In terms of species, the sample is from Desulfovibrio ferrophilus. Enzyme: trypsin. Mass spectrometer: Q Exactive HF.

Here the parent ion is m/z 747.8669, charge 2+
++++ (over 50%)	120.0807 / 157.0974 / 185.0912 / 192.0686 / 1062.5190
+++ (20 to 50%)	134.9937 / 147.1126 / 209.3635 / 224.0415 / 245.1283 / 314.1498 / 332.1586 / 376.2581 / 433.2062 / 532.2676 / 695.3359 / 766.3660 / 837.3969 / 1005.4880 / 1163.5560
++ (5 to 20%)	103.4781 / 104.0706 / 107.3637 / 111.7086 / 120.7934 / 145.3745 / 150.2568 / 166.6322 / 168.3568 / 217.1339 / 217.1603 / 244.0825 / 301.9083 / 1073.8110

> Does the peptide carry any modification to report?
No.

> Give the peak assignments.
147.11 y1 +K, 532.27 y5, 695.34 y6 +Y, 766.37 y7 +A, 837.40 y8 +A, 1005.49 y10 +PA, 1062.52 y11 +G, 1163.56 y12 +T, 185.09 b2 +SP, 332.16 b3 +F, 433.21 b4 +T, 314.15 b3-H2O, 157.10 a2, 217.13 internal-PF-CO, 245.13 internal-PF, 120.08 immonium F

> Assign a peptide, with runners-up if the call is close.
SPFTGPAAAYGDNVK
Reliability: 0.99

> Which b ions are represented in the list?
b2, b3 and b4.

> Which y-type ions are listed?
y1, y5, y6, y7, y8, y10, y11 and y12.